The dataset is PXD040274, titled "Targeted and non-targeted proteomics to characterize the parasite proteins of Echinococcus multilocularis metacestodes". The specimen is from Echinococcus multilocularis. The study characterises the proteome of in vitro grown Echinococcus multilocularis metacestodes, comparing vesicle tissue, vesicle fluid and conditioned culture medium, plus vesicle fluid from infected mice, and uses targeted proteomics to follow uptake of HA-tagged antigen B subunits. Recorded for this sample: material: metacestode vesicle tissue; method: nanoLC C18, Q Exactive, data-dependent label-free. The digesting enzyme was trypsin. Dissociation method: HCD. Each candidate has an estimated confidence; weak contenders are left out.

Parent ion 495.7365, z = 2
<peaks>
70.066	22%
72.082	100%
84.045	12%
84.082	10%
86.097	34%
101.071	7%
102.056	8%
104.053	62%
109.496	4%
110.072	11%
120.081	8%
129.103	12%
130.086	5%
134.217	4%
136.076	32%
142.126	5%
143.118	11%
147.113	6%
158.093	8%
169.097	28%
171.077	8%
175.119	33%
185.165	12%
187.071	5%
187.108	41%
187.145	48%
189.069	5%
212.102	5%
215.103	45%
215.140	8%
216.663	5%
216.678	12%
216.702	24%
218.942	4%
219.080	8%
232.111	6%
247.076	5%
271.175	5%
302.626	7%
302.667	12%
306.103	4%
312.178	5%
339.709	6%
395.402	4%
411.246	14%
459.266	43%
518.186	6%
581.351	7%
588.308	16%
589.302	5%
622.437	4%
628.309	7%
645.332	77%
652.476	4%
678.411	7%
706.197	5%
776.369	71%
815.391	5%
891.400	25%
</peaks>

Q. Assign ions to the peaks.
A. y1 175.119 | y4 459.266 | y5 588.308 | y6 645.332 | y7 776.369 | y8 891.400 | b2 215.103 | y1-NH3 158.093 | y2-NH3 271.175 | y6-NH3 628.309 | a2 187.108 | int. GE 187.071 | int. MG 189.069 | int. DM-CO 219.080 | int. DM 247.076 | Imm-V 72.082 | Imm-E-H2O 84.045 | Imm-L/I 86.097 | Imm-E 102.056 | Imm-M 104.053

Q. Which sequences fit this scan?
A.
* VDMGEGNLR | confident, 99%

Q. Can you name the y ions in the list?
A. y1, y4, y5, y6, y7 and y8.

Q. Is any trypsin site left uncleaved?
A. It has none.